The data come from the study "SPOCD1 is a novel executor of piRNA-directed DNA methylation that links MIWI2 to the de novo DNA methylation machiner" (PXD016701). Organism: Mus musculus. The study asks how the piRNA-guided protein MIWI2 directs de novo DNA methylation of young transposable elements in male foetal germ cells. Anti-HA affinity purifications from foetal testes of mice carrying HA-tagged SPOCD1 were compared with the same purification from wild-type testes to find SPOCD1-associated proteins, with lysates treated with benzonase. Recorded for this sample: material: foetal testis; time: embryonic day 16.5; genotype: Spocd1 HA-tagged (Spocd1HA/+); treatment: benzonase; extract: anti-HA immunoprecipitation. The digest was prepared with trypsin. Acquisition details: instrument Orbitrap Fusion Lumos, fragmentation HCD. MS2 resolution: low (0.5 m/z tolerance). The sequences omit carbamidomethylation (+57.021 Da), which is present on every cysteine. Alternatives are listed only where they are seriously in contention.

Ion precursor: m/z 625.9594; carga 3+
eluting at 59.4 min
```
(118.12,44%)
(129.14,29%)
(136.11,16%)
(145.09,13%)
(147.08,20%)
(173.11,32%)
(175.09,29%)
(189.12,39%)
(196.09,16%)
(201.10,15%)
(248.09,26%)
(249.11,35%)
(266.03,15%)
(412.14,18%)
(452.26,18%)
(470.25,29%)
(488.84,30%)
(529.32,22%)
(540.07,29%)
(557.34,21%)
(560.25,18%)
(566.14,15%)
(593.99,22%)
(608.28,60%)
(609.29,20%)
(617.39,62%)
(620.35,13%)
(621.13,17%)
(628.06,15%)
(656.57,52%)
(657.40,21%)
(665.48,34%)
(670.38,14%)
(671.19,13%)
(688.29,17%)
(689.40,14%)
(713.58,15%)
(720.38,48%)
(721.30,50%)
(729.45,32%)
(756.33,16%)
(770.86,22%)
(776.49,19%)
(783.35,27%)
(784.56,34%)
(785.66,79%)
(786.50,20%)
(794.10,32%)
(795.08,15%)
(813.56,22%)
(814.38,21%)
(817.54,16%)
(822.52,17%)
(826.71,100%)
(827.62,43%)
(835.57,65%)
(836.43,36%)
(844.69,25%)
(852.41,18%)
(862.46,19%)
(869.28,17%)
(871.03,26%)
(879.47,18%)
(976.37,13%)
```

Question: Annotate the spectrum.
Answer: y(1) at 118.12, y(2) at 189.12, b(2) at 266.03, b(4) at 557.34, b(5) at 688.29, b(9)^2 at 608.28, b(10)^2 at 665.48, b(11)^2 at 729.45, b(12)^2 at 794.10, b(13)^2 at 844.69, b(2)-H2O at 248.09, b(2)-NH3 at 249.11, b(3)-NH3 at 412.14, b(6)-H2O at 783.35, b(11)-H2O^2 at 720.38, b(13)-H2O^2 at 835.57, b(14)-H2O^2 at 871.03, parent-H2O^3 at 620.35, imm(Y) at 136.11

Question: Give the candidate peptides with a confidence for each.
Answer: QHYQMIQREDQETAV, probability 0.99